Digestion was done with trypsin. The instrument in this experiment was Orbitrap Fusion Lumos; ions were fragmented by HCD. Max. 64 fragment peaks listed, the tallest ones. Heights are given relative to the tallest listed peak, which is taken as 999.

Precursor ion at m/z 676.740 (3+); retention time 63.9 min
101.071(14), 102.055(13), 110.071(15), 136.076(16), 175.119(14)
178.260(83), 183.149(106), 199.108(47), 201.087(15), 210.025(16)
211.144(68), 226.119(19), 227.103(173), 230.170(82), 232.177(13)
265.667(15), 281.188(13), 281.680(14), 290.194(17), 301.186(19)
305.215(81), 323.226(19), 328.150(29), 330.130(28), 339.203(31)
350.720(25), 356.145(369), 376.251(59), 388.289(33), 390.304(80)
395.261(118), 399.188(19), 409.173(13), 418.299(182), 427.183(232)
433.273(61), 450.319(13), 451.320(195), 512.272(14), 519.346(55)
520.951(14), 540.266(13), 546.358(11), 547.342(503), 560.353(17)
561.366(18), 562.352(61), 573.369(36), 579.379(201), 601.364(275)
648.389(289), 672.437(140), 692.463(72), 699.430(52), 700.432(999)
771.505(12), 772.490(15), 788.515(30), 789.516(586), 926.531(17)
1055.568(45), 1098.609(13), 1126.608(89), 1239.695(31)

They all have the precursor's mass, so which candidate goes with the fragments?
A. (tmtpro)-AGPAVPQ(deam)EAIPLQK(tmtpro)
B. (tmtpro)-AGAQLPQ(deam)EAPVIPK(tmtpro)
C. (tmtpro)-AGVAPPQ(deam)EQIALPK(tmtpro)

Best fit: A
Ion matches (b and y): 14 for A, 3 for B and 6 for C.

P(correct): 98%
Fragment annotation:
mz,ion
451.32,y_1 +K(tmtpro)
579.38,y_2 +Q
290.19,y_2²⁺
692.46,y_3 +L
789.52,y_4 +P
395.26,y_4²⁺
376.25,b_1 +(tmtpro)-A
433.27,b_2 +G
601.36,b_4 +PA
700.43,b_5 +V
926.53,b_7 +PQ(deam)
1055.57,b_8 +E
1126.61,b_9 +A
1239.70,b_10 +I
561.37,y_2-H2O
562.35,y_2-NH3
281.68,y_2-NH3²⁺
771.51,y_4-H2O
772.49,y_4-NH3
573.37,a_4
672.44,a_5
1098.61,a_9
183.15,int IP-CO
199.11,int PQ(deam)-CO
201.09,int EA
211.14,int IP
226.12,int GPA
227.10,int PQ(deam)
330.13,int Q(deam)EA
339.20,int PLQ
356.15,int PQ(deam)E
427.18,int PQ(deam)EA
540.27,int PQ(deam)EAI
101.07,Imm-Q
102.06,Imm-E
305.22,whole tag